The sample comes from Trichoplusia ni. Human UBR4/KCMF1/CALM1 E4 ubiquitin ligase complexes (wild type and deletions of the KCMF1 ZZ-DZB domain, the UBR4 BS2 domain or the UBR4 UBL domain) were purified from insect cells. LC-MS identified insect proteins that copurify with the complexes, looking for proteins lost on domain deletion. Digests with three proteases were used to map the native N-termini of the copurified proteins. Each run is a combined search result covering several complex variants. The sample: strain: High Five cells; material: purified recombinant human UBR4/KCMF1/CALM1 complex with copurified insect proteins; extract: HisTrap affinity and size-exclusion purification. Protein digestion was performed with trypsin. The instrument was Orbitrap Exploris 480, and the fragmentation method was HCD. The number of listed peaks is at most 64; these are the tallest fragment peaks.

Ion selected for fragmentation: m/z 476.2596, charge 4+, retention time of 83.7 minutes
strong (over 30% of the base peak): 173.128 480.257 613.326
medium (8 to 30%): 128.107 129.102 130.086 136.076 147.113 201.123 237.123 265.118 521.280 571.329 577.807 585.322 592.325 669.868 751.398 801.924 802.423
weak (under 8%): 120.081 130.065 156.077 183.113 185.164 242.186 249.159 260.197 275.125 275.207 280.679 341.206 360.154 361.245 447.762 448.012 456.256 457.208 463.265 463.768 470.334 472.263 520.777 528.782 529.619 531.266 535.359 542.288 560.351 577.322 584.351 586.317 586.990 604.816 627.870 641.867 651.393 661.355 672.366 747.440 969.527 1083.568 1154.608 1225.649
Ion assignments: 147.113 y1, 260.197 y2, 361.245 y3, 969.527 y7, 1083.568 y8, 542.288 y8^2+, 1154.608 y9, 577.807 y9^2+, 1225.649 y10, 613.326 y10^2+, 669.868 y11^2+, 751.398 y12^2+, 801.924 y13^2+, 201.123 b2, 129.102 y1-H2O, 130.086 y1-NH3, 242.186 y2-H2O, 604.816 y10-NH3^2+, 661.355 y11-NH3^2+, 183.113 b2-H2O, 173.128 a2, 237.123 internal TY-CO, 265.118 internal TY, 136.076 imm Y, 802.423 y13^2+ 13C
Peptide call: SLVTYLAANHREWTLK
Reliability: confident
Close rivals: none
Elemental formula: C87H136N24O24; Explained intensity: 63%; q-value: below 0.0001; Source protein: EIF-2-alpha kinase activator GCN1 (LOC113504678, A0A7E5WRW0); Species: Trichoplusia ni; Observed mass: 1901.009 Da; Residues whose order the peaks leave open: S1-L2, H10-W13